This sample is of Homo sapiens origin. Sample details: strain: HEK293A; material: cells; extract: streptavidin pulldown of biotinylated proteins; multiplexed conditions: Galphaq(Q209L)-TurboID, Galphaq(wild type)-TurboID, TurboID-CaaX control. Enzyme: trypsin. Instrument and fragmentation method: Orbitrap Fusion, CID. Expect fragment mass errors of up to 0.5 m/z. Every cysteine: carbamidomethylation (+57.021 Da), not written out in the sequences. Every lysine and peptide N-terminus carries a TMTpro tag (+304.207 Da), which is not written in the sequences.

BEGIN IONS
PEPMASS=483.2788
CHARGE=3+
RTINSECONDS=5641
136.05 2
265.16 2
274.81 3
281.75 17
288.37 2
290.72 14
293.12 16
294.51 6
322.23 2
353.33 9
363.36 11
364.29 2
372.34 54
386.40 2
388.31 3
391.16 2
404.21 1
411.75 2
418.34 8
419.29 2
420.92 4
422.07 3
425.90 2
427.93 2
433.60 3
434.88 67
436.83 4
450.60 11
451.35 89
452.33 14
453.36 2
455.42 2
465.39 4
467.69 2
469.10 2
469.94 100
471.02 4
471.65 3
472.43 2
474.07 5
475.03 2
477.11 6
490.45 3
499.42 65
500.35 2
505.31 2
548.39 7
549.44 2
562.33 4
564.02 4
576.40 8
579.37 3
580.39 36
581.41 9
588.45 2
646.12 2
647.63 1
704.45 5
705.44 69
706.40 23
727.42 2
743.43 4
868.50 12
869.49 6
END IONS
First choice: LSAEYEK
Confidence: 99%
Modified residues: only the fixed ones | Molecular formula: C53[13C]14H108N10[15N]4O20 | Share of listed intensity explained: 67% | Bonds covered: 6 of 6 | Organism: Homo sapiens
Peaks accounted for: y1+ = 451.35 | b4+ = 705.44 | b5++ = 434.88 | b6++ = 499.42 | y3++ = 372.34 | y2+ = 580.39 | b4+ isotope = 706.40 | y1+ isotope = 452.33 | y2++ = 290.72 | b5+ = 868.50 | y2+ isotope = 581.41 | b4++ = 353.33 | b3+ = 576.40 | b1+ = 418.34 | a3+ = 548.39 | b5+ isotope = 869.49 | y2-H2O+ = 562.33 | y4++ = 436.83 | y3+ = 743.43 | b2+ = 505.31 | imm. Y = 136.05 | b1+ isotope = 419.29